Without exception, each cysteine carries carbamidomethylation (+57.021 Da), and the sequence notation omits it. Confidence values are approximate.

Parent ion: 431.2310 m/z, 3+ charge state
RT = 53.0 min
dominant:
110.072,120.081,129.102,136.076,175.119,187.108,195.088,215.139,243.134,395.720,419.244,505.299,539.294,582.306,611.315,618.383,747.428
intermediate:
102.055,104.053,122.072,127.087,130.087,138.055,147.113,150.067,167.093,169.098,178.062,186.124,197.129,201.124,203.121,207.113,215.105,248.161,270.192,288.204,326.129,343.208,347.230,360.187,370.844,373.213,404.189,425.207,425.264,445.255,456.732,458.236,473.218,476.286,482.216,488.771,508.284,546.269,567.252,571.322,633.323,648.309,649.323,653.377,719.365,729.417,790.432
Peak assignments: 110.072 (imm H), 175.119 (y(1)), 187.108 (a(2)), 215.105 (b(2)), 270.192 (y(2)-18), 288.204 (y(2)), 395.720 (y(6)^2), 425.207 (b(8)-18^2), 425.264 (y(3)), 445.255 (y(7)^2), 488.771 (y(8)^2), 539.294 (y(9)^2), 653.377 (y(5)), 790.432 (y(6))
ID: DVTSVHLDHLR [high, 99%]
Modified residues: none
Chemical formula: C55H90N18O18
Calculated monoisotopic mass: 1290.6680 Da
Share of listed intensity explained: 26%
Species: Mus musculus
Neutral mass: 1290.671 Da

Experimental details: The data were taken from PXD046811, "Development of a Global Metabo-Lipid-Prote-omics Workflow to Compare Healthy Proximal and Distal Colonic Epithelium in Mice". Sample species: Mus musculus. Proteolysis: trypsin. Acquisition: HCD on Q Exactive HF-X.